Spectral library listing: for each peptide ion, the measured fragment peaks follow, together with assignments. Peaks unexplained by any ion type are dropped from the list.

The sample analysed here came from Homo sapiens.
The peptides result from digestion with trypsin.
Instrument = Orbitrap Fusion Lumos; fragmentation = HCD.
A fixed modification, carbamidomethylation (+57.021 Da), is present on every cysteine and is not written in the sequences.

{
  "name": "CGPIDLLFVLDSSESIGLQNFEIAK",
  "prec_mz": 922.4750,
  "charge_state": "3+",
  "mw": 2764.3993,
  "mz_values": [120.0804, 129.1020, 130.0860, 147.1125, 171.1127, 201.1227, 218.0591, 218.1501, 326.1702, 328.1875, 331.2338, 383.1916, 390.1758, 391.1615, 400.2004, 428.1952, 460.2752, 475.2551, 525.2141, 543.2228, 638.2986, 656.3079, 721.3884, 741.3978, 751.3845, 769.3902, 832.4247, 849.4484, 888.4675, 898.4470, 916.4611, 962.5322, 997.5258, 1015.5293, 1019.5504, 1128.6072, 1132.6337, 1219.6689, 1348.7053],
  "intensity_values": [18, 10, 7, 12, 6, 6, 6, 20, 9, 7, 16, 11, 9, 10, 9, 10, 13, 7, 13, 14, 12, 13, 18, 6, 10, 31, 12, 23, 6, 10, 44, 17, 8, 31, 100, 7, 13, 19, 8],
  "ion": ["F immonium", "y1-H2O", "y1-NH3", "y1", "int. IG", "y2-NH3", "b2", "y2", "int. PID", "int. VLD", "y3", "int. GPID", "int. QNF", "int. NFE", "a4", "b4", "y4", "int. FVLD", "b5-H2O", "b5", "b6-H2O", "b6", "y6", "a7", "b7-H2O", "b7", "y7-NH3", "y7", "a8", "b8-H2O", "b8", "y8", "b9-H2O", "b9", "y9", "b10", "y10", "y11", "y12"]
}
Probability correct: 0.99